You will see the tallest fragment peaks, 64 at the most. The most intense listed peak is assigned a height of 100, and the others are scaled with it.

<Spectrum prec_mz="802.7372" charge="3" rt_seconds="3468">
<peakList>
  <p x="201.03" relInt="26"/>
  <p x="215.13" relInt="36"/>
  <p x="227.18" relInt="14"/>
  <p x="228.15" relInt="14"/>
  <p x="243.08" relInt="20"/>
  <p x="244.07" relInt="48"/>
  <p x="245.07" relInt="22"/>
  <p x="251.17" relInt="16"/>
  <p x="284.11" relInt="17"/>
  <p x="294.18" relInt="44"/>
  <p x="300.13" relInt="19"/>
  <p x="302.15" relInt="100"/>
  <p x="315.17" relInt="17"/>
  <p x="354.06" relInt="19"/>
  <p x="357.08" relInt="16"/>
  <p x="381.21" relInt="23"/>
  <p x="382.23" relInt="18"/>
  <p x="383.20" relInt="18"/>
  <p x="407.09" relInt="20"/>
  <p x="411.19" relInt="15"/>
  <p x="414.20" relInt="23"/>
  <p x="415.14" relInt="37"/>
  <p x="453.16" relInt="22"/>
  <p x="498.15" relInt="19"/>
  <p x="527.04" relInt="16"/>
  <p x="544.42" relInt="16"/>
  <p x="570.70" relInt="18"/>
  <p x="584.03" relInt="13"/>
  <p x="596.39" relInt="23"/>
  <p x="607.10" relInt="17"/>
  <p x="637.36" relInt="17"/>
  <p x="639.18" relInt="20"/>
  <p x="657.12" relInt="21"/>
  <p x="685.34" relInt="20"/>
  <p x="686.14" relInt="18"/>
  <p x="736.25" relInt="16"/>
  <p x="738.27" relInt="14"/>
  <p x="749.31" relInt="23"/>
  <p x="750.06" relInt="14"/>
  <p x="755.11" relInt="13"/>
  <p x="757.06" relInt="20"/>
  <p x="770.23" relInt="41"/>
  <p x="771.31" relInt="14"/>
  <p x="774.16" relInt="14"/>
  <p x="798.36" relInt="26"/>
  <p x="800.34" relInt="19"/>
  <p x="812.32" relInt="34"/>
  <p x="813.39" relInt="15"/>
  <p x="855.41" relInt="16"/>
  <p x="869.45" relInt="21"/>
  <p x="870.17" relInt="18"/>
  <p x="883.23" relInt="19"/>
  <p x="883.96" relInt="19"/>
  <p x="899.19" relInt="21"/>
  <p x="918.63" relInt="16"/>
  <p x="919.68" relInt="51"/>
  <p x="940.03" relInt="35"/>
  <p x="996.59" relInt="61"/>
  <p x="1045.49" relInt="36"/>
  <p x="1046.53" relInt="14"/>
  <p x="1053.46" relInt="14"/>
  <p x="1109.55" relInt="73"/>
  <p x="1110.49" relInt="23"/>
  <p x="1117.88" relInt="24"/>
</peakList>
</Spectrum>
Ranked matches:
  TAEIINEYLHLPIVEM[Oxidation]DDFK, probability 0.99
Mods: oxidation on M16; Molecular formula: C109H168N24O35S; Precursor mass error: +3.0 ppm; Share of listed intensity explained: 29%; Cleavages seen: 8 of 19; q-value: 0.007; Protein: Uncharacterized phosphatase PhoE (phoE, O07617); Protein positions: 62-81; Neutral mass: 2405.190 Da
Interpreted peaks: 284.11 b_3-H2O; 294.18 y_2; 302.15 b_3; 415.14 b_4; 800.34 y_6; 883.23 y_14++; 940.03 y_15++; 996.59 y_16++; 1109.55 y_9; 1110.49 y_9 M+1; 1117.88 y_18++

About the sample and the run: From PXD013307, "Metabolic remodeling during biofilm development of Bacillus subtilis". Species of origin: Bacillus subtilis subsp. subtilis NCIB 3610 = ATCC 6051 = DSM 10. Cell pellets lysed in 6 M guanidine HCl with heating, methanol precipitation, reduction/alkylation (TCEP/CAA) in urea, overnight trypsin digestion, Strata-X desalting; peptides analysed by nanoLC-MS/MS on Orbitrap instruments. Recorded for this sample: strain: NCIB 3610; material: pellicle biofilm cells; time: 28 h. Digest: trypsin. Fragmentation type: HCD. MS2 resolution: low (0.5 m/z tolerance).